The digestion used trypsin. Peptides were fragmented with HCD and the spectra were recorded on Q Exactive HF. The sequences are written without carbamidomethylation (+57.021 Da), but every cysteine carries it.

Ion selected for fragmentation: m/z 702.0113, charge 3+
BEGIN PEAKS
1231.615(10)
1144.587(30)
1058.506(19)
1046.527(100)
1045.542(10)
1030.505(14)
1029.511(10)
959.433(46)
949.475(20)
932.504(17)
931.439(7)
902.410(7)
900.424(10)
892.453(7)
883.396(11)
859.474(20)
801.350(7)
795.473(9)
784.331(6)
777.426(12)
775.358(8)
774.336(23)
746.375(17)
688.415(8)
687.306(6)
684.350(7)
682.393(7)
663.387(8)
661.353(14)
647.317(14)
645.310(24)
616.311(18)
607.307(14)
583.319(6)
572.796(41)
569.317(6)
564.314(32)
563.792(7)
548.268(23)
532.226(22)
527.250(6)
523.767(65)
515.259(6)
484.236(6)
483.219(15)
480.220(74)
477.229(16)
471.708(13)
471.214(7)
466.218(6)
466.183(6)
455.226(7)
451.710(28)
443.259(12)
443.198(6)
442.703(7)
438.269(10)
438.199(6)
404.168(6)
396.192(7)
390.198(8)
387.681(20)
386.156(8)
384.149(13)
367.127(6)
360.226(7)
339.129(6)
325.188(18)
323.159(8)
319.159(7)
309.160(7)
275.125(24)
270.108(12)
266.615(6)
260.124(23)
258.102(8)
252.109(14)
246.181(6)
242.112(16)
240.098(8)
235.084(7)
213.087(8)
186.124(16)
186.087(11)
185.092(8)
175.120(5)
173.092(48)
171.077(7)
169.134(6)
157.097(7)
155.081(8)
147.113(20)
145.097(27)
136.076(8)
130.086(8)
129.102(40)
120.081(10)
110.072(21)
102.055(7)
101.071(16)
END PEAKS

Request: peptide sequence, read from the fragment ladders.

Neutral mass 2103.012 Da (precursor m/z 702.0113, 3+).

Take water plus a proton (19.018) as the start and read the y series from the C-terminus:
y1 147.113: +128.095 = K
y2 246.181: +99.068 = V
y3 360.226: +114.045 = N
y5 564.314: +204.088 = perhaps F + G (order unknown)
y6 663.387: +99.073 = V
y7 777.426: +114.039 = N
y8 892.453: +115.027 = D
y9 949.475: +57.022 = G
y10 1046.527: +97.052 = P
Final y -> MH+: 1057.49 = a gap (residues unknown)

b series, read from the N-terminus, beginning at a proton (1.007):
b2 275.125: +274.118 = a gap consistent with H + H
b3 404.168: +129.043 = E
b4 532.226: +128.058 = Q
b5 645.310: +113.084 = L/I
b7 902.410: +257.100 = perhaps A + W, or C(+57.02) + P, or E + Q (order unknown)
b8 959.433: +57.023 = G
b9 1058.506: +99.073 = V

These steps get as far as [274.118]EQL[257.100]GVPGDNV[204.088]NVK, leaving the gaps open. Mass does not tell L from I, so L stands for either.

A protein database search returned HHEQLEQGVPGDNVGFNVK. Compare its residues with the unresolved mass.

HH weighs 274.118, for the gap of 274.118.
EQ weighs 257.101, for the gap of 257.100.
GF weighs 204.090, for the gap of 204.088.
Whole peptide: calculated 2103.013 Da, measured 2103.012.

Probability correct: 0.99
Fragment annotation: 101.071 Q immonium | 102.055 E immonium | 110.072 H immonium | 120.081 F immonium | 129.102 y1-H2O | 130.086 y1-NH3 | 147.113 y1 | 155.081 internal PG | 157.097 internal GV | 186.087 internal QG | 246.181 y2 | 258.102 b4-NH3++ | 266.615 b4++ | 270.108 internal PGD | 275.125 b2 | 323.159 b5++ | 360.226 y3 | 384.149 internal PGDN | 386.156 b3-H2O | 387.681 b6++ | 404.168 b3 | 442.703 b7-H2O++ | 443.198 b7-NH3++ | 451.710 b7++ | 471.214 b8-H2O++ | 471.708 b8-NH3++ | 480.220 b8++ | 483.219 internal PGDNV | 515.259 y10-NH3++ | 523.767 y10++ | 532.226 b4 | 564.314 y5 | 645.310 b5 | 663.387 y6 | 777.426 y7 | 892.453 y8 | 902.410 b7 | 931.439 a8 | 949.475 y9 | 959.433 b8 | 1030.505 a9 | 1046.527 y10 | 1058.506 b9